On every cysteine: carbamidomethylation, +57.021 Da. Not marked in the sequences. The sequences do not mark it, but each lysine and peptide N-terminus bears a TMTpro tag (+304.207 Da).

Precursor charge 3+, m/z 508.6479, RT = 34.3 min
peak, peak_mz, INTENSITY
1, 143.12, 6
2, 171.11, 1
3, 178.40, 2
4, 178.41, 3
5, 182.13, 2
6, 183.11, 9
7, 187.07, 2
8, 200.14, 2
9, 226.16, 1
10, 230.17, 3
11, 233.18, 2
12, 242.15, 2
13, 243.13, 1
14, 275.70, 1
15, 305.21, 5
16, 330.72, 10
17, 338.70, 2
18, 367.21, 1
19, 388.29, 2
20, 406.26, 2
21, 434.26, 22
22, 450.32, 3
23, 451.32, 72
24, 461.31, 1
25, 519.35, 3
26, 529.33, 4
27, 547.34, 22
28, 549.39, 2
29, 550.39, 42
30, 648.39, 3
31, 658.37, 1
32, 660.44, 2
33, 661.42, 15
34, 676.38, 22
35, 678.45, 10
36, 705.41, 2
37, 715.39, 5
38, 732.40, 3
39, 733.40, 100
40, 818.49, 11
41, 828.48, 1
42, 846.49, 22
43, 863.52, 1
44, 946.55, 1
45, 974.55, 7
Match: ELEGLQVK 99%
Chemical formula: C56[13C]14H120N12[15N]4O20
Precursor mass error: +0.2 ppm
Intensity explained: 89%
Bonds covered: 7 of 7
Protein: Alpha-taxilin (TXLNA, P40222)
Observed mass: 1522.922 Da
Order not fixed by the main ion series: none
Labelled peaks:
- GL-CO internal, 143.12
- GL internal, 171.11
- EG internal, 187.07
- y1²⁺, 226.16
- LQ internal, 242.15
- LE internal, 243.13
- y2²⁺, 275.70
- tag ion, 305.21
- a1, 406.26
- b1, 434.26
- y1, 451.32
- a2, 519.35
- b2-H2O, 529.33
- b2, 547.34
- y2, 550.39
- a3, 648.39
- b3-H2O, 658.37
- y3-H2O, 660.44
- y3-NH3, 661.42
- b3, 676.38
- y3, 678.45
- a4, 705.41
- b4-H2O, 715.39
- b4, 733.40
- a5, 818.49
- b5-H2O, 828.48
- b5, 846.49
- a6, 946.55
- b6, 974.55

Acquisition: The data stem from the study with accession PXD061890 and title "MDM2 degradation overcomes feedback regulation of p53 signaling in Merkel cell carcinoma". Organism(s): Homo sapiens. Enzyme used for proteolysis: trypsin. These are HCD spectra acquired on Orbitrap Fusion Lumos.